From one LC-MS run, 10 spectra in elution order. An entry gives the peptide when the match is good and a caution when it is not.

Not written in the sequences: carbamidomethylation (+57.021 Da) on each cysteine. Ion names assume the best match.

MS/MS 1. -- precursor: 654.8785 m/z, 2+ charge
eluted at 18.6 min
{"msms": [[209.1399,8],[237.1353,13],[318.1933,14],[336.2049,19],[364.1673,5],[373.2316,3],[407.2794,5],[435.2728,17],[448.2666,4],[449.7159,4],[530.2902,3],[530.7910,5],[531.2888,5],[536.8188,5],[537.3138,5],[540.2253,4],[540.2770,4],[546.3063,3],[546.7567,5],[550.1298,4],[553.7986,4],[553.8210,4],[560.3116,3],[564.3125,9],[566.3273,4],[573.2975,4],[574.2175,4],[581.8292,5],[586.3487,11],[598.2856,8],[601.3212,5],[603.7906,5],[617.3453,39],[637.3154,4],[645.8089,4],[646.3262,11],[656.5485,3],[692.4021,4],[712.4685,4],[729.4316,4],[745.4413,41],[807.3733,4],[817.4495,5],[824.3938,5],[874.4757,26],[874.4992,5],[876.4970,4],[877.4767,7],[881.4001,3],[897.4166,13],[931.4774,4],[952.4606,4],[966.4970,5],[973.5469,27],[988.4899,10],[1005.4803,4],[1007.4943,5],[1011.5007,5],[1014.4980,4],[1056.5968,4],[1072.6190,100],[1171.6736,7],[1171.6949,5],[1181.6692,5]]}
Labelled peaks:
617.3453,y5
745.4413,y6 +K
874.4757,y7 +E
973.5469,y8 +V
1072.6190,y9 +V
536.8188,y9²⁺
1171.6949,y10 +V
586.3487,y10²⁺
237.1353,b2 +HV
336.2049,b3 +V
435.2728,b4 +V
564.3125,b5 +E
692.4021,b6 +K
318.1933,b3-H2O
546.3063,b5-H2O
209.1399,a2
407.2794,a4
Peptide: HVVVEKPMTIR [99%]
Modified residues: none
Theoretical neutral mass: 1307.7384 Da
Cleavages seen: 6 of 10
Measured neutral mass: 1307.742 Da

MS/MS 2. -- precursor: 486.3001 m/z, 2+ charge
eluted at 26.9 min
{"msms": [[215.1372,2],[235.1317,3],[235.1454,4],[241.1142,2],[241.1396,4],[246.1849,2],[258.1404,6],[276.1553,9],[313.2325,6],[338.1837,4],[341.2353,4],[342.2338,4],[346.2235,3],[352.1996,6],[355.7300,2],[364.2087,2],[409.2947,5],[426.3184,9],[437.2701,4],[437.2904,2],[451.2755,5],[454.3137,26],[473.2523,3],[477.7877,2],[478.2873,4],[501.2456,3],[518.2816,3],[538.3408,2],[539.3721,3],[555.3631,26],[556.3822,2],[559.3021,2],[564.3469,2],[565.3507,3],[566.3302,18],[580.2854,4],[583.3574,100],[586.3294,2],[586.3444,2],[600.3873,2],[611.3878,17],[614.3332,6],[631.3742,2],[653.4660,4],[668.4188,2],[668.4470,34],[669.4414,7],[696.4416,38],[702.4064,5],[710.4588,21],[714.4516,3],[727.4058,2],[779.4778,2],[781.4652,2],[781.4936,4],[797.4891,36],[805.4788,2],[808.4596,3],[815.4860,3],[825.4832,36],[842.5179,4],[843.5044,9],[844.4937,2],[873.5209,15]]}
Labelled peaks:
276.1553,y2 +EK
518.2816,y4 +EL
631.3742,y5 +L
702.4064,y6 +A
815.4860,y7 +L
454.3137,b4
583.3574,b5 +E
696.4416,b6 +L
825.4832,b7 +E
614.3332,y5-NH3
437.2904,b4-NH3
565.3507,b5-H2O
566.3302,b5-NH3
808.4596,b7-NH3
313.2325,a3
426.3184,a4
555.3631,a5
668.4470,a6
797.4891,a7
477.7877,parent-NH3²⁺
Peptide: RLALELEK [99%]
Modified residues: none
Theoretical neutral mass: 970.5811 Da
Cleavages seen: 7 of 7
Measured neutral mass: 970.586 Da

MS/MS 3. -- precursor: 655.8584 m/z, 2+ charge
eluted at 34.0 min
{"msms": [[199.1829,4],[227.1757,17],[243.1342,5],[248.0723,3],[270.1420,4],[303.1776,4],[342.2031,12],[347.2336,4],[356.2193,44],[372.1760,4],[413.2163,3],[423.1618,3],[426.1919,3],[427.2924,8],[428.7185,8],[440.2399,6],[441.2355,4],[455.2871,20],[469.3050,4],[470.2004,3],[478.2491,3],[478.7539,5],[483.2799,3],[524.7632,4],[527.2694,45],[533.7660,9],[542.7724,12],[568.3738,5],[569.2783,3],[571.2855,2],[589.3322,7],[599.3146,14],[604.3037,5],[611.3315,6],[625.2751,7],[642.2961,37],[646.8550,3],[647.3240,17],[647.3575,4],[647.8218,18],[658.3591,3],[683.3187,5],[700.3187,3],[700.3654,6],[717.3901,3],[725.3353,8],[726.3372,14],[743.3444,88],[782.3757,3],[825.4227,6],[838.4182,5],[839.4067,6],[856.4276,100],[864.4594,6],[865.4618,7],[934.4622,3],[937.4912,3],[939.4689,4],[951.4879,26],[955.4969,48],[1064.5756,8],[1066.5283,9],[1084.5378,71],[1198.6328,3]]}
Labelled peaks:
303.1776,y2 +QR
440.2399,y3 +H
527.2694,y4 +S
642.2961,y5 +D
743.3444,y6 +T
372.1760,y6²⁺
856.4276,y7 +L
428.7185,y7²⁺
955.4969,y8 +V
478.2491,y8²⁺
1084.5378,y9 +E
542.7724,y9²⁺
599.3146,y10²⁺ +I
227.1757,b2 +LI
356.2193,b3 +E
455.2871,b4 +V
568.3738,b5 +L
625.2751,y5-NH3
725.3353,y6-H2O
838.4182,y7-H2O
839.4067,y7-NH3
937.4912,y8-H2O
1066.5283,y9-H2O
533.7660,y9-H2O²⁺
199.1829,a2
427.2924,a4
646.8550,parent-H2O²⁺
243.1342,IE internal
342.2031,IEV internal
647.3575,parent-H2O²⁺ 13C
Peptide: LIEVLTDSHQR [99%]
Modified residues: none
Theoretical neutral mass: 1309.6990 Da
Cleavages seen: 9 of 10
Measured neutral mass: 1309.702 Da

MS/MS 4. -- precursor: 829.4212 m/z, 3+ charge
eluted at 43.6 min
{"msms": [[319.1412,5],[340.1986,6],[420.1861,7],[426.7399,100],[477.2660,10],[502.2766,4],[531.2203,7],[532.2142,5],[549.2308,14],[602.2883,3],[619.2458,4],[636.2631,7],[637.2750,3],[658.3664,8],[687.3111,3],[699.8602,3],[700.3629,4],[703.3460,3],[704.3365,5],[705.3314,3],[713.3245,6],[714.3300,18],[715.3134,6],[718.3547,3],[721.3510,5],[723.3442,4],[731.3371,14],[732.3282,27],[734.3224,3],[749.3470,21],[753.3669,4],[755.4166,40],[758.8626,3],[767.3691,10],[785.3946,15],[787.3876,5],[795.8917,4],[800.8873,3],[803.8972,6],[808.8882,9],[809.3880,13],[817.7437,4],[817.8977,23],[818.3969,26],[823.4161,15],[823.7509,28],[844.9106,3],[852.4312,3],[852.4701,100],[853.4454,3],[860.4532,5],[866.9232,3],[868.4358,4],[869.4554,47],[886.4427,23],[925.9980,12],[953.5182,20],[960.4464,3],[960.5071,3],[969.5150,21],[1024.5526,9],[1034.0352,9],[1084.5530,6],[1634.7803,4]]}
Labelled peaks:
502.2766,y5
658.3664,y7 +GV
755.4166,y8 +P
852.4701,y9 +P
426.7399,y9²⁺
953.5182,y10 +T
477.2660,y10²⁺
1024.5526,y11 +A
699.8602,y14²⁺ +PNY
869.4554,y17²⁺ +PNK
925.9980,y18²⁺ +L
969.5150,y19²⁺ +S
1034.0352,y20²⁺ +E
1084.5530,y21²⁺ +T
319.1412,b3 +FGN
420.1861,b4 +T
549.2308,b5 +E
636.2631,b6 +S
749.3470,b7 +L
960.4464,b9 +PN
767.3691,b14²⁺
1634.7803,b15 +T
817.8977,b15²⁺
860.4532,y17-H2O²⁺
960.5071,y19-H2O²⁺
531.2203,b5-H2O
731.3371,b7-H2O
732.3282,b7-NH3
723.3442,b13-NH3²⁺
758.8626,b14-NH3²⁺
808.8882,b15-H2O²⁺
809.3880,b15-NH3²⁺
721.3510,a7
823.4161,parent-H2O³⁺
823.7509,parent-NH3³⁺
340.1986,PNK internal
700.3629,y14²⁺ 13C
818.3969,b15²⁺ 13C
Peptide: FGNTESLPNKPNYATPPGVAAANR [99%]
Modified residues: none
Theoretical neutral mass: 2485.2350 Da
Cleavages seen: 13 of 23
Measured neutral mass: 2485.242 Da

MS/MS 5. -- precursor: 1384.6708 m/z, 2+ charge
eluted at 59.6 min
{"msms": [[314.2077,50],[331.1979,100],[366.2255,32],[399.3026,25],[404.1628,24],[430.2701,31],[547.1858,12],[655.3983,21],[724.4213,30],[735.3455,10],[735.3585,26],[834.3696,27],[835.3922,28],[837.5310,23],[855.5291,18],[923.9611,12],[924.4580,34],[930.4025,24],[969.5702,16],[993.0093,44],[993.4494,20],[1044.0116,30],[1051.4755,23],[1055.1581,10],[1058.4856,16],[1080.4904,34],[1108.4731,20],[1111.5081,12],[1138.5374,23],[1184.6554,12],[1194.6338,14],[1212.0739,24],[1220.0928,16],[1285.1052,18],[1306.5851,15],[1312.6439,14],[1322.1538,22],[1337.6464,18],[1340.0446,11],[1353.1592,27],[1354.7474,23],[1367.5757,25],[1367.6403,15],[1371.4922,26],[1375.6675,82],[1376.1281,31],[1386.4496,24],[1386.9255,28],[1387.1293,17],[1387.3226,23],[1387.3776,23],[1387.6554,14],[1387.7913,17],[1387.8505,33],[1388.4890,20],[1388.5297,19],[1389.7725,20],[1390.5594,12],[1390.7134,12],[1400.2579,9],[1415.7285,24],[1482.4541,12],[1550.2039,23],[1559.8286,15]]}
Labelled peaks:
331.1979,y3 +PSK
430.2701,y4 +V
835.3922,y8
1051.4755,y10 +ES
1108.4731,y11 +G
1306.5851,y13 +PT
314.2077,b3 +SII
923.9611,b16²⁺
1375.6675,parent-H2O²⁺
404.1628,SCGV internal
Peptide: SIIIWQLNNQHDPTGESTSCGVPSK [90%]
Modified residues: only the fixed ones
Theoretical neutral mass: 2767.3235 Da
Cleavages seen: 8 of 24
Measured neutral mass: 2767.327 Da

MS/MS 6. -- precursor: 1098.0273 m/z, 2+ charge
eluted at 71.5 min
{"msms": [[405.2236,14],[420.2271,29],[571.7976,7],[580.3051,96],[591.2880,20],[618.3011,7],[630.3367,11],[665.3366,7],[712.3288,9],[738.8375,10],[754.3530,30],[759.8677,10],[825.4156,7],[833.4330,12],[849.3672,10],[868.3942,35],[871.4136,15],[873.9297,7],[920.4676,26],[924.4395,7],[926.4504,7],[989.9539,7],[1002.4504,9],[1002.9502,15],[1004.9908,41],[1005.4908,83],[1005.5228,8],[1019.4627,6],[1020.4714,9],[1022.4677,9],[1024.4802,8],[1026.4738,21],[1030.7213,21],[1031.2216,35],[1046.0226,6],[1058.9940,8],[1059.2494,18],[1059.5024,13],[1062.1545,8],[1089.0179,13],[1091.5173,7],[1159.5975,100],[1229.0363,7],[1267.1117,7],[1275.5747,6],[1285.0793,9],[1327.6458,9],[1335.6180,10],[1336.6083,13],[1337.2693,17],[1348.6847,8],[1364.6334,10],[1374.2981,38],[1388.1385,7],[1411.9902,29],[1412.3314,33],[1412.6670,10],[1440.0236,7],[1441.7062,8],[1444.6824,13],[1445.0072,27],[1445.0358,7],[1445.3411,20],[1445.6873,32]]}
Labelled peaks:
420.2271,y4
833.4330,y8
920.4676,y9 +S
1327.6458,y12 +PYF
1441.7062,y13 +N
871.4136,y15²⁺ +HY
1004.9908,y18²⁺ +PGL
591.2880,b6
754.3530,b7 +Y
868.3942,b8 +N
1275.5747,b11 +PYF
738.8375,b14²⁺ +SGG
1089.0179,parent-H2O²⁺
405.2236,PGLH internal
1005.4908,y18²⁺ 13C
Peptide: GEPGLHYNPYFSGGWIAMAK [90%]
Modified residues: none
Theoretical neutral mass: 2194.0306 Da
Cleavages seen: 9 of 19
Measured neutral mass: 2194.040 Da

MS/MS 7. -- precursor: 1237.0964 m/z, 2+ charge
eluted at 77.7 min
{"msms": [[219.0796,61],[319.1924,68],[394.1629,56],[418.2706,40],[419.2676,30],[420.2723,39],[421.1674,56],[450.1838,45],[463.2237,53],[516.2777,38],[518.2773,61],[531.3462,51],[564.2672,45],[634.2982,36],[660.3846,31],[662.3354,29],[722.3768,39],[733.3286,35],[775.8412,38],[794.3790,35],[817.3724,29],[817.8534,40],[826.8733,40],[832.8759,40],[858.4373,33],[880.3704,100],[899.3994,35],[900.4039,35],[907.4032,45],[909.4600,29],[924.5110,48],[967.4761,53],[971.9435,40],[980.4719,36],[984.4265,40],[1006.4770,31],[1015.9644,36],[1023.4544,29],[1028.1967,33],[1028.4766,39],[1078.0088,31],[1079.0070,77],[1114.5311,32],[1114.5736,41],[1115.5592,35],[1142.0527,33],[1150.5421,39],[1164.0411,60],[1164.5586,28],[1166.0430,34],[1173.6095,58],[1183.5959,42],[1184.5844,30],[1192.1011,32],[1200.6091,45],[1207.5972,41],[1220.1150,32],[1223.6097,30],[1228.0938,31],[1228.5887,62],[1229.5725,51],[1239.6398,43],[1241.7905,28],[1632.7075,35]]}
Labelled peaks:
319.1924,y3 +ATK
418.2706,y4 +V
531.3462,y5 +I
660.3846,y6 +E
924.5110,y8 +TY
880.3704,b6
907.4032,b14²⁺
971.9435,b15²⁺ +E
1028.4766,b16²⁺ +I
1078.0088,b17²⁺ +V
1164.0411,b19²⁺ +AT
1632.7075,b13-H2O
817.3724,b13-NH3²⁺
219.0796,a2
1228.0938,parent-H2O²⁺
1228.5887,parent-NH3²⁺
394.1629,TYE internal
Peptide: MDWYQRPELCLGTYEIVATK [90%]
Modified residues: only the fixed ones
Theoretical neutral mass: 2472.1818 Da
Cleavages seen: 7 of 19
Measured neutral mass: 2472.178 Da

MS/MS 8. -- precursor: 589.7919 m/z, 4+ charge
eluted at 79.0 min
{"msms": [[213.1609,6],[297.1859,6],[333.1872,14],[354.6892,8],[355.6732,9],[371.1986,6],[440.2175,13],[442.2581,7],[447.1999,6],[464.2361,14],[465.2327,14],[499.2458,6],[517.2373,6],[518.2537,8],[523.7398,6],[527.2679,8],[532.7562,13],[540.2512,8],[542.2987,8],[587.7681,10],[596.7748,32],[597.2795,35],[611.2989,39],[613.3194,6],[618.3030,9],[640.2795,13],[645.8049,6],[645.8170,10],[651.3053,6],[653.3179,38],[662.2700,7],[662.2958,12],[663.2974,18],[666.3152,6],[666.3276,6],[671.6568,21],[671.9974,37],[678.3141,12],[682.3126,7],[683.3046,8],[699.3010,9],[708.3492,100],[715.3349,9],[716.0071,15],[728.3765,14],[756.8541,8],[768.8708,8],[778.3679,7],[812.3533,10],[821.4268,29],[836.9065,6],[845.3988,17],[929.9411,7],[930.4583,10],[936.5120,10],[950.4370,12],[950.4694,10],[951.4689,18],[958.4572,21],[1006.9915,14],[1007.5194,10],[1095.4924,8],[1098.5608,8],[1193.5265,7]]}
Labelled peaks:
333.1872,y3 +GTR
464.2361,y4 +M
611.2989,y5 +F
708.3492,y6 +P
821.4268,y7 +L
950.4694,y8 +E
929.9411,y16²⁺
958.4572,y17²⁺ +G
1006.9915,y18²⁺ +P
671.6568,y18³⁺
715.3349,y19³⁺ +M
213.1609,b2 +LV
447.1999,y4-NH3
778.3679,y13-H2O²⁺
671.9974,y18³⁺ 13C
Peptide: LVMPGGIDTHTHFELPFMGTR [99%]
Modified residues: none
Theoretical neutral mass: 2355.1504 Da
Cleavages seen: 10 of 20
Measured neutral mass: 2355.138 Da

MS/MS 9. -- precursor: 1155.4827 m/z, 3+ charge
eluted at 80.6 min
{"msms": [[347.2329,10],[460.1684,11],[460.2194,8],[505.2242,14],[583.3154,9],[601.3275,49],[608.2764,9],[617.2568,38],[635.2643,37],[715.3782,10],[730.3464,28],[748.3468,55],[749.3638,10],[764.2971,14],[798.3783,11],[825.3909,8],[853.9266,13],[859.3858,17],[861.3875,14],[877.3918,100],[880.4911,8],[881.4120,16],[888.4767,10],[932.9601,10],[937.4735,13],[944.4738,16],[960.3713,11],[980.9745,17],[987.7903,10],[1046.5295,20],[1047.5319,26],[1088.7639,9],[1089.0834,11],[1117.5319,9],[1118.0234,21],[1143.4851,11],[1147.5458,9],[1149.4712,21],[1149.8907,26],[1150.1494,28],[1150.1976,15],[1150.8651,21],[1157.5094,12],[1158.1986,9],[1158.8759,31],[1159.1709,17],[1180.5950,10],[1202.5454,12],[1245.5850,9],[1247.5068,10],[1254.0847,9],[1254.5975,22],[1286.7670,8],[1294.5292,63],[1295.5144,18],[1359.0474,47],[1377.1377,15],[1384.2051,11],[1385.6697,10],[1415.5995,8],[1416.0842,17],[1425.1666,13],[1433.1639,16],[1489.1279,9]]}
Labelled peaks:
1294.5292,y24²⁺
1359.0474,y25²⁺ +E
1415.5995,y26²⁺ +I
1489.1279,y27²⁺ +F
635.2643,b6
748.3468,b7 +I
877.3918,b8 +E
617.2568,b6-H2O
730.3464,b7-H2O
859.3858,b8-H2O
1149.4712,parent-H2O³⁺
Peptide: SLGDDFIEPPSVMSAVGNDDDDDDGTEDFHPR [60%]
Measured neutral mass: 3463.426 Da

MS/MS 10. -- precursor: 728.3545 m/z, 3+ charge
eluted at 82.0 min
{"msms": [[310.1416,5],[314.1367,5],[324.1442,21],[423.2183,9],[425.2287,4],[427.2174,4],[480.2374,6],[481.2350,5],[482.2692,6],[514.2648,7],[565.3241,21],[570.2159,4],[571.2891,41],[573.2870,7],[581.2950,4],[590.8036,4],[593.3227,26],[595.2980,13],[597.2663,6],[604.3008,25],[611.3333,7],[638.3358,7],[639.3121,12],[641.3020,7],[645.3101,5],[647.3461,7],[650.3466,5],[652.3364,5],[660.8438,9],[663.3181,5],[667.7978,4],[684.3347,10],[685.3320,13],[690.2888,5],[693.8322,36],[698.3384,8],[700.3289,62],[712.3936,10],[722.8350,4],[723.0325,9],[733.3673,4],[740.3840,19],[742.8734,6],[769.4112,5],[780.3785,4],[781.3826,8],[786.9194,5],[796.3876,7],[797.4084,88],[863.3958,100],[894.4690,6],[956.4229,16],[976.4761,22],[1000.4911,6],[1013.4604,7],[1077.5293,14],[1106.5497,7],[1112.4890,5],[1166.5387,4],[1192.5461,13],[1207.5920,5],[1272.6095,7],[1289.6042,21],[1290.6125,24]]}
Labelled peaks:
514.2648,y4
571.2891,y5 +G
700.3289,y6 +E
863.3958,y7 +Y
976.4761,y8 +L
1077.5293,y9 +T
1192.5461,y10 +D
1289.6042,y11 +P
645.3101,y11²⁺
693.8322,y12²⁺ +P
324.1442,b2 +WH
423.2183,b3 +V
480.2374,b4 +G
593.3227,b5 +I
740.3840,b6 +F
797.4084,b7 +G
894.4690,b8 +P
1106.5497,b10 +PD
1207.5920,b11 +T
604.3008,b11²⁺
660.8438,b12²⁺ +L
685.3320,y12-NH3²⁺
595.2980,b11-H2O²⁺
733.3673,b13-H2O²⁺
565.3241,a5
712.3936,a6
769.4112,a7
310.1416,PPD internal
314.1367,PDT internal
427.2174,PDTL internal
1290.6125,y11 13C
Peptide: WHVGIFGPPDTLYEGGYFK [99%]
Modified residues: none
Theoretical neutral mass: 2182.0524 Da
Cleavages seen: 14 of 18
Measured neutral mass: 2182.042 Da

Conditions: Taxonomy: Adineta vaga. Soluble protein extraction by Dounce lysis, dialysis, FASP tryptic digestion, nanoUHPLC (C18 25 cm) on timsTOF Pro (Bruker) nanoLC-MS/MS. Sample conditions: material: whole animal soluble protein extract. The proteins underwent trypsin digestion. The spectra were recorded on timsTOF Pro.